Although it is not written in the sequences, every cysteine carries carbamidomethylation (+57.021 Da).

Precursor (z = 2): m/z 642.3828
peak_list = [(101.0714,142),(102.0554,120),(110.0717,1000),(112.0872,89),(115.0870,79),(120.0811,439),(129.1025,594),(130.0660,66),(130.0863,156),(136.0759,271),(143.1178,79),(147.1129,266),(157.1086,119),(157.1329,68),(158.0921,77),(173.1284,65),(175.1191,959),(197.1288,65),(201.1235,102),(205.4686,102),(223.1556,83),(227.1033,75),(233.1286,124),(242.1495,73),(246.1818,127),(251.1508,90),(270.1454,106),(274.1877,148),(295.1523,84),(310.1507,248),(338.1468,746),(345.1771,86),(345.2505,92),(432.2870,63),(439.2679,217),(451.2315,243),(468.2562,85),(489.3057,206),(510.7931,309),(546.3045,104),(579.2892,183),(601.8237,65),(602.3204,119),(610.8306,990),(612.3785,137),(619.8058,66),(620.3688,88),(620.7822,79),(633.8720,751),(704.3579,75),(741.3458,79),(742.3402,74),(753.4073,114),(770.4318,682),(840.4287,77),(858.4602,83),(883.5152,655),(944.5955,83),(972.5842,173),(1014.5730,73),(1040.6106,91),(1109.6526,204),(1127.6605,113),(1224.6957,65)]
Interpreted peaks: y1+ +R (175.1191) | y8+ (1014.5730) | y9+ +L (1127.6605) | b8+ (972.5842) | b9+ +H (1109.6526) | y1-H2O+ (157.1086) | y1-NH3+ (158.0921) | y2-NH3+ (295.1523) | a8+ (944.5955) | parent-NH3++ (633.8720) | imm E (102.0554) | imm H (110.0717) | imm R-NH3 (112.0872) | imm F (120.0811)
Rank 1: RLLETLFVHR [90%]
Mods: none
Theoretical neutral mass: 1282.7510 Da
Precursor error: +0.0 ppm
Share of listed intensity explained: 32%
Cleavages seen: 4 of 9
Taxon: Homo sapiens
Observed mass: 1282.751 Da
Residues whose order the peaks leave open: L3-V8

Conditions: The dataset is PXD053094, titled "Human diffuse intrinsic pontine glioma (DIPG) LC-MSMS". Derived from Homo sapiens. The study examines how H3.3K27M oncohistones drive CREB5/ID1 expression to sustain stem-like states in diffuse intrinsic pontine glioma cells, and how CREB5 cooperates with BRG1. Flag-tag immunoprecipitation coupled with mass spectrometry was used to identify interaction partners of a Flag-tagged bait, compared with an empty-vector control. Sample details: material: anti-Flag immunoprecipitate from whole-cell lysate; extract: Flag affinity pull-down, SDS-PAGE gel bands. Enzyme: trypsin. MS instrument: Q Exactive HF | fragmentation: HCD.